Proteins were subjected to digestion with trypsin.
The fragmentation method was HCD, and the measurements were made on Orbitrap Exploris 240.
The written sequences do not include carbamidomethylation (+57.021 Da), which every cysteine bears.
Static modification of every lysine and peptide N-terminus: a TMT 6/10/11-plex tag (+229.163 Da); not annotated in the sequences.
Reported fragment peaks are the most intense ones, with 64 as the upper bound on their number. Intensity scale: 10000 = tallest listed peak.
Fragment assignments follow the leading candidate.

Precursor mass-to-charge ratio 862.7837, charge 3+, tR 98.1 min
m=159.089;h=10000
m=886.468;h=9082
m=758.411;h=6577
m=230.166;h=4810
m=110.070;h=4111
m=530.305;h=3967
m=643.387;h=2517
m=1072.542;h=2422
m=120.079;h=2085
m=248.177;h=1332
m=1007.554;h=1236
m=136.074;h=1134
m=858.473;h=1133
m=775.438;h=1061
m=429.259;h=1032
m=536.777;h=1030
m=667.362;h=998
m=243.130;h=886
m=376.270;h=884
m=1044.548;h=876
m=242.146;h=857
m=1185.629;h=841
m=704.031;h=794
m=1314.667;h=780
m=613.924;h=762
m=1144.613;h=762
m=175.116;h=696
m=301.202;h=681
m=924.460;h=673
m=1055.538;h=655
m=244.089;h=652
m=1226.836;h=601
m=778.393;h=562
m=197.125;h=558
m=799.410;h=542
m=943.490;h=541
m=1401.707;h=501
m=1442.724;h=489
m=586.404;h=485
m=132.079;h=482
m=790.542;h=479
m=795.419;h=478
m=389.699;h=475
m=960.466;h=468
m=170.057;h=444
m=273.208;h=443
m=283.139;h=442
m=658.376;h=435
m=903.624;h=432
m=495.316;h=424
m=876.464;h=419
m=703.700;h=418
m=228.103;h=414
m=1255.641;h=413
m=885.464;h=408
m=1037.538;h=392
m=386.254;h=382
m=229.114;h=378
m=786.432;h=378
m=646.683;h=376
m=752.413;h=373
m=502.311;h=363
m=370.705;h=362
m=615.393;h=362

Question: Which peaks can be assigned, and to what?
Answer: 1007.554 [y7] | 1144.613 [y8] | 1401.707 [y10] | 301.202 [b1] | 429.259 [b2] | 530.305 [b3] | 643.387 [b4] | 758.411 [b5] | 886.468 [b6] | 1072.542 [b7] | 1185.629 [b8] | 1314.667 [b9] | 1442.724 [b10] | 242.146 [y2-H2O] | 243.130 [y2-NH3] | 1255.641 [y9-NH3] | 273.208 [a1] | 502.311 [a3] | 615.393 [a4] | 858.473 [a6] | 1044.548 [a7] | 229.114 [LD internal] | 244.089 [DQ internal] | 495.316 [HK internal] | 667.362 [HKGD internal] | 752.413 [EQHK internal] | 110.070 [H immonium] | 120.079 [F immonium] | 159.089 [W immonium] | 230.166 [intact tag]

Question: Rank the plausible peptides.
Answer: {"AQTLDQWLEQHKGDFAQL": 0.99}

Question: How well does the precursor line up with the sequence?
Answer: The calculated m/z comes out at 862.7954, for an error of -13.6 ppm.

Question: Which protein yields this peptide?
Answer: NmrA-like family domain-containing protein 1 (Nmral1, Q8K2T1), residues 292 to 309.

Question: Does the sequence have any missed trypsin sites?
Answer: 1 found, after K12.